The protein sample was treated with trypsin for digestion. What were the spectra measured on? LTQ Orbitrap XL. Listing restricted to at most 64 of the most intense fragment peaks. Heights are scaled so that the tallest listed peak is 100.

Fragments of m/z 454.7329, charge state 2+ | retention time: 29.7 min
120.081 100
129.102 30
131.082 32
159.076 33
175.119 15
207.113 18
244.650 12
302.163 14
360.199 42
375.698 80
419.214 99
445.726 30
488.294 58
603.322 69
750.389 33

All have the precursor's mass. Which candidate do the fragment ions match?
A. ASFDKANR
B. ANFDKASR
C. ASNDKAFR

Final answer: A, ASFDKANR.

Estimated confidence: very high, 99%
Fragment ions: 120.08 -> F immonium, 419.21 -> y7²⁺, 375.70 -> y6²⁺, 603.32 -> y5, 488.29 -> y4, 360.20 -> y3, 750.39 -> y6, 159.08 -> b2, 131.08 -> a2, 445.73 -> p-H2O²⁺, 175.12 -> y1, 302.16 -> y5²⁺, 244.65 -> y4²⁺